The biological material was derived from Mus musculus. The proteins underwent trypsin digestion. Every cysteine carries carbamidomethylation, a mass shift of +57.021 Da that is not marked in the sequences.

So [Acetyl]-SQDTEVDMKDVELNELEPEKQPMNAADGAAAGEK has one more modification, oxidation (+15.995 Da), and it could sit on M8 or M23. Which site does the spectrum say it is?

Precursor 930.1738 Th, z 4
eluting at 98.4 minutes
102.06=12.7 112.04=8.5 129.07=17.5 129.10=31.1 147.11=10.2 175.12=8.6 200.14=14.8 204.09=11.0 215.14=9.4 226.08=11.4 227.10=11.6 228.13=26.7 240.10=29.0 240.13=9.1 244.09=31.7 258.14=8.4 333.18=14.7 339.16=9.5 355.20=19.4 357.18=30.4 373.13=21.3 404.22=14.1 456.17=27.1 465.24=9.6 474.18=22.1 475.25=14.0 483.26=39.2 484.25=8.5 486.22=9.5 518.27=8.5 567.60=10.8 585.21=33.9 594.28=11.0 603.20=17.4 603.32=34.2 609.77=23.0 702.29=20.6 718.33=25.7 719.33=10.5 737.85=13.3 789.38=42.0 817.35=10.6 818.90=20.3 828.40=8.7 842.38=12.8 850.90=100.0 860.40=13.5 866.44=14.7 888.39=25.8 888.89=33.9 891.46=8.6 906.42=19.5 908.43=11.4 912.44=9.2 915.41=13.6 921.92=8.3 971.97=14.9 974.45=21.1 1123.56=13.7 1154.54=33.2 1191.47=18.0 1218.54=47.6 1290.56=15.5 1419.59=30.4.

With the modification at M23, the peptide reads [Acetyl]-SQDTEVDMKDVELNELEPEKQPM[Oxidation]NAADGAAAGEK. y17++ at 850.90, y13 at 1218.54 and b12 at 1419.59 can be matched with the modification on M23, but not with it on M8.

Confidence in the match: confident
Annotation:
  147.11 y1
  333.18 y3
  404.22 y4
  475.25 y5
  603.32 y7
  718.33 y8
  789.38 y9
  860.40 y10
  974.45 y11
  1218.54 y13
  609.77 y13++
  737.85 y15++
  850.90 y17++
  567.60 y17+++
  915.41 y18++
  971.97 y19++
  373.13 b3
  474.18 b4
  702.29 b6
  1191.47 b10
  1290.56 b11
  1419.59 b12
  888.39 b15++
  129.10 y1-H2O
  258.14 y2-H2O
  842.38 y10-H2O
  1154.54 y13-CH4SO
  818.90 y17-CH4SO++
  906.42 y18-H2O++
  240.10 b2-H2O
  456.17 b4-H2O
  585.21 b5-H2O
  102.06 a1
  129.07 int. GA
  200.14 int. LN-CO
  227.10 int. EP
  228.13 int. LN
  244.09 int. QD
  339.16 int. ELN-H2O
  357.18 int. ELN
  483.26 int. PEKQ
  486.22 int. ELNE
  888.89 b15++ M+1